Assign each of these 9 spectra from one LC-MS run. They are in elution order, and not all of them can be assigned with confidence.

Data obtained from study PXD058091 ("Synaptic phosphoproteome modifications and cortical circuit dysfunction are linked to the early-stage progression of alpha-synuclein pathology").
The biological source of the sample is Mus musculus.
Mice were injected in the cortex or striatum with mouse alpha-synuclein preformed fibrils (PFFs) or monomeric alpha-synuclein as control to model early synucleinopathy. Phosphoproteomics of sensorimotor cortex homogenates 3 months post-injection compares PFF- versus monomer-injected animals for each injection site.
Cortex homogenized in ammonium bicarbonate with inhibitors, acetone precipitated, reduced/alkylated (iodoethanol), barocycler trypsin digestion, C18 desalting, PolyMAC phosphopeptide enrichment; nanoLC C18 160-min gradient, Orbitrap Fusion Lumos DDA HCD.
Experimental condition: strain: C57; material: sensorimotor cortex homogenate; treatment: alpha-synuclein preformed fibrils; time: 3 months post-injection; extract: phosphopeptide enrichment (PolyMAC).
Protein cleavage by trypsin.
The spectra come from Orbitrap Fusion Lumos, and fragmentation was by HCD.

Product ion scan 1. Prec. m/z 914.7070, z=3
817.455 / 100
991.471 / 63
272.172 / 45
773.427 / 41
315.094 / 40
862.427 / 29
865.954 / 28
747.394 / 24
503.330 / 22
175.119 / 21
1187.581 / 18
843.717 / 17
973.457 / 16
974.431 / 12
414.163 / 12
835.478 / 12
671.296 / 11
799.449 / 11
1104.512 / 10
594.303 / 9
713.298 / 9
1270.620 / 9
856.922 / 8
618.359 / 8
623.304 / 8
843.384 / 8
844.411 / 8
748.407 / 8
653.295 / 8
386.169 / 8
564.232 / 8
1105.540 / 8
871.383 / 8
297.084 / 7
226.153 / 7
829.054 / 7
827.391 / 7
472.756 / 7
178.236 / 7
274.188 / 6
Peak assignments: none
Assignment: no peptide assigned
Neutral mass: 2741.099 Da

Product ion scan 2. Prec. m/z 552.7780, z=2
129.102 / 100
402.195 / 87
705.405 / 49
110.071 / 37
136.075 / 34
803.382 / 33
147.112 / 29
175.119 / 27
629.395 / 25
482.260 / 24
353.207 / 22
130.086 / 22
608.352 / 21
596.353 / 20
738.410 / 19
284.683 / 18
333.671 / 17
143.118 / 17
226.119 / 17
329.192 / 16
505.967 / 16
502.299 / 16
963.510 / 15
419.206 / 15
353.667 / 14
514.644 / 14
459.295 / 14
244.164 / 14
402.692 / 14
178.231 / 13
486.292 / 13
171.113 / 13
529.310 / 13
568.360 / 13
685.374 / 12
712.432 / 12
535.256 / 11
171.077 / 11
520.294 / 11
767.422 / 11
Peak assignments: none
Assignment: unknown
Neutral mass: 1103.541 Da

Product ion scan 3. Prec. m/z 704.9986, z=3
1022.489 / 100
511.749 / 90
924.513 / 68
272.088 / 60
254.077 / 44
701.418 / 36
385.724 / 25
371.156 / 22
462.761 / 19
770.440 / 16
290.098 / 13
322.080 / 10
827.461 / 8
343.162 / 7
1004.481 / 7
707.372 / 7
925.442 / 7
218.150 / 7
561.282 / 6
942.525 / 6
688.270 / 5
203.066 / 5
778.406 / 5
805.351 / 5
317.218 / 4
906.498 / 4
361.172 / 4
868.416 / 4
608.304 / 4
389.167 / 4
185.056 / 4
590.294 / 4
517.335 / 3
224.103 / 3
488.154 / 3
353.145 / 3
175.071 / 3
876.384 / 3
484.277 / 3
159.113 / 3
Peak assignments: none
Assignment: no confident match
Neutral mass: 2111.974 Da

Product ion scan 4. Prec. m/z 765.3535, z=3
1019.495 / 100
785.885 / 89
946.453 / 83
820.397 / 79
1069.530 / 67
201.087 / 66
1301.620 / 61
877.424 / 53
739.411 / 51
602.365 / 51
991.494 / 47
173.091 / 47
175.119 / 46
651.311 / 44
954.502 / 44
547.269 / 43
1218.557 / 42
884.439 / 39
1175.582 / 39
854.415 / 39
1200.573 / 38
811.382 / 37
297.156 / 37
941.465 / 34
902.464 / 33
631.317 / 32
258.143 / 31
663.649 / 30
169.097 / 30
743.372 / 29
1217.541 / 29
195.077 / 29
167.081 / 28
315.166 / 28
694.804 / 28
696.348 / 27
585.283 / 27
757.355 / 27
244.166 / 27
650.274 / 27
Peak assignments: none
Assignment: unassigned
Neutral mass: 2293.039 Da

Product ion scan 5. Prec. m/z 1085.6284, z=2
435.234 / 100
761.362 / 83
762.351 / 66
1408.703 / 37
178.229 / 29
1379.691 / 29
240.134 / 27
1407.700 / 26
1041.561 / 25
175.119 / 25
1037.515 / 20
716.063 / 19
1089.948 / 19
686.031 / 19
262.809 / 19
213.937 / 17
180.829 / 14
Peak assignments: none
Assignment: unknown
Neutral mass: 2169.242 Da

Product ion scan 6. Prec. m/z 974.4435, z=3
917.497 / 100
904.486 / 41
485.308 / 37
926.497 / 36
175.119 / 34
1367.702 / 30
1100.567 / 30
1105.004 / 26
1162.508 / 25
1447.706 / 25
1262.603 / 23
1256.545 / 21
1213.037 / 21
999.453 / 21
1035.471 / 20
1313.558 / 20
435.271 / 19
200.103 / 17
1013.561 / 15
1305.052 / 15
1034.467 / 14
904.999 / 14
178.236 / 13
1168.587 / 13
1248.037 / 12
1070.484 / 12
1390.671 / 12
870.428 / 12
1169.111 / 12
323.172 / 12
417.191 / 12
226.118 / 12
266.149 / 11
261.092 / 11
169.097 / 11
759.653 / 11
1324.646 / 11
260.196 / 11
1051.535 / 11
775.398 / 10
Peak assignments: none
Assignment: no peptide assigned
Neutral mass: 2920.309 Da

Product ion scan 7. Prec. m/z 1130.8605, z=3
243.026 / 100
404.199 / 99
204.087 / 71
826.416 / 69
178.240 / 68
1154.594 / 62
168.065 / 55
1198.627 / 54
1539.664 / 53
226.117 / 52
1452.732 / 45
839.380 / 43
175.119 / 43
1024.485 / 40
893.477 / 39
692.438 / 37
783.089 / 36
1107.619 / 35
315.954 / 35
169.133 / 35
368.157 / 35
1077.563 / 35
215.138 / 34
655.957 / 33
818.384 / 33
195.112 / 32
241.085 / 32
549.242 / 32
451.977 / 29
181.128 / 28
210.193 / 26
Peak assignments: none
Assignment: no peptide assigned
Neutral mass: 3389.560 Da

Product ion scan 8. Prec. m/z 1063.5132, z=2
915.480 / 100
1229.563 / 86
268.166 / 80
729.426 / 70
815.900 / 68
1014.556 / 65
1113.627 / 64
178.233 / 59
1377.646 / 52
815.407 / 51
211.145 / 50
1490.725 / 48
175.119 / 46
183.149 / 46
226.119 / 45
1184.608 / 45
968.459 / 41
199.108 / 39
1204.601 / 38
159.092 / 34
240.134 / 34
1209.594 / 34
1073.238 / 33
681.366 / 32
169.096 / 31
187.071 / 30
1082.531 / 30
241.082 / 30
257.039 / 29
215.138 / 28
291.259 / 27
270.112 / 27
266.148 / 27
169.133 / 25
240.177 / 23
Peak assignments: 175.119: y1, 215.138: b2, 729.426: b7, 1014.556: b10, 1113.627: b11, 268.166: b3-H2O
Assignment: LTALSSRVGEVEQEAET(ph)AR, probability 90%
Elemental formula: C84H145N26O36P
Precursor mass error: +3.1 ppm
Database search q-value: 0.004
Species: Mus musculus
Neutral mass: 2125.012 Da

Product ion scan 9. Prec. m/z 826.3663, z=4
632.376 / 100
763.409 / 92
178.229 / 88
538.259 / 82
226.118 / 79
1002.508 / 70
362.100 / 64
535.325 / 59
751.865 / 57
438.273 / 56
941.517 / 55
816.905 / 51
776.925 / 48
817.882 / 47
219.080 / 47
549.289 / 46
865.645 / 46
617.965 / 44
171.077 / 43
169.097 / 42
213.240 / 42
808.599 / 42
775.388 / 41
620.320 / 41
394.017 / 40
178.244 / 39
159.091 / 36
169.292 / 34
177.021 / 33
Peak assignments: none
Assignment: none found
Neutral mass: 3301.436 Da